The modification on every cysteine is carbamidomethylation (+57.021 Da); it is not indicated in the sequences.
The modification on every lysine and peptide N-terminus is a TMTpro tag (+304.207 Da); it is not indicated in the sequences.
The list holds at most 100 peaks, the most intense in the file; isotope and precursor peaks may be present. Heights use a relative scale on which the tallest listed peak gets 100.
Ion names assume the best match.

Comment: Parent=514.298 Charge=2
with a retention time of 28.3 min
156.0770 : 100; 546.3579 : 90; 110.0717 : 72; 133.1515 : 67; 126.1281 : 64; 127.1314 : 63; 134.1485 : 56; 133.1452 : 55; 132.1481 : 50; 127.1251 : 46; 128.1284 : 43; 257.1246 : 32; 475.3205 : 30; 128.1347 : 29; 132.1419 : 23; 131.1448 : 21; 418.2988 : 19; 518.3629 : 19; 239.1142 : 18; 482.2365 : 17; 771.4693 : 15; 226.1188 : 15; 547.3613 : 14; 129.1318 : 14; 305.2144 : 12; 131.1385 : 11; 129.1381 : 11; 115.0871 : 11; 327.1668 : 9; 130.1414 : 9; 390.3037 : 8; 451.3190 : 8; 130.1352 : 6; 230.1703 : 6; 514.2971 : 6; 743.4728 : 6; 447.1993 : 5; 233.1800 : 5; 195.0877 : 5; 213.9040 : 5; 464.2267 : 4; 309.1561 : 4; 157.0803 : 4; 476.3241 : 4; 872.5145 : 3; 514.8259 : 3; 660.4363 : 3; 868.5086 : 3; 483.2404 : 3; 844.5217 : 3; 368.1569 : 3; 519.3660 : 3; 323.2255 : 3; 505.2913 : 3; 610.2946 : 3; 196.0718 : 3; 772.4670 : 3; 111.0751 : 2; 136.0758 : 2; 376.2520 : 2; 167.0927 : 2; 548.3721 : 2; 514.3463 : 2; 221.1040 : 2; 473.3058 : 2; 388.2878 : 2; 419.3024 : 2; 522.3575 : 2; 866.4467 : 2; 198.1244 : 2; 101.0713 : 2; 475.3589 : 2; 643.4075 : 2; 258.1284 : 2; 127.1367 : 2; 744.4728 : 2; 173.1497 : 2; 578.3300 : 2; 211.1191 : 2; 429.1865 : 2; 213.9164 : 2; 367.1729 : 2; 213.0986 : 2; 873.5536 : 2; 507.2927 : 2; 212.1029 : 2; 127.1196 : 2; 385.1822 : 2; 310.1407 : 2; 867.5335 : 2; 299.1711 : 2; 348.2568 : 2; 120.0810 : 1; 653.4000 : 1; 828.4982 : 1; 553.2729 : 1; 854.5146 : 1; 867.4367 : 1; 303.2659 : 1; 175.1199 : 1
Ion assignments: Imm-Q (101.0713); Imm-H (110.0717); Imm-H iso1 (111.0751); reporter ion (126.1281); reporter ion (127.1196); reporter ion (127.1251); reporter ion (127.1314); reporter ion (127.1367); reporter ion (128.1284); reporter ion (128.1347); reporter ion (129.1318); reporter ion (129.1381); reporter ion (130.1352); reporter ion (130.1414); reporter ion (131.1385); reporter ion (131.1448); reporter ion (132.1419); reporter ion (132.1481); reporter ion (133.1452); reporter ion (133.1515); reporter ion (134.1485); y1 (156.0770); y1 iso1 (157.0803); internal PQ-CO (198.1244); internal PQ (226.1188); y2-H2O (239.1142); y2 (257.1246); y2 iso1 (258.1284); tag ion (305.2144); internal PQT-H2O (309.1561); internal PQT (327.1668); y3-H2O (367.1729); y3-NH3 (368.1569); y3 (385.1822); a1 (390.3037); b1 (418.2988); b1 iso1 (419.3024); y4-H2O (464.2267); b2 (475.3205); b2 iso1 (476.3241); y4 (482.2365); y4 iso1 (483.2404); p-H2O 2+ (505.2913); p 2+ (514.2971); a3 (518.3629); a3 iso1 (519.3660); b3 (546.3579); b3 iso1 (547.3613); y5 (553.2729); y6 (610.2946); b4 (643.4075); a5 (743.4728); a5 iso1 (744.4728); b5 (771.4693); b5 iso1 (772.4670); a6 (844.5217); b6 (872.5145)
Possible sequences: {"LGAPQTH": "99%"}
Calculated mass: 1026.5783 Da; Bonds covered: 6 of 6; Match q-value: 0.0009; Observed mass: 1026.581 Da; Peptide ends: one end was not made by the enzyme; Order not shown by the fragments: none

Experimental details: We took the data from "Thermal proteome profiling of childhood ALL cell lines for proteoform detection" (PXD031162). The sample was prepared from Homo sapiens. Experimental condition: material: cells; health: childhood B cell precursor acute lymphoblastic leukemia; extract: soluble protein after heat treatment; fraction: 55. The protein sample was treated with trypsin for digestion. Mass spectrometer: Q Exactive HF. Fragmentation method: HCD.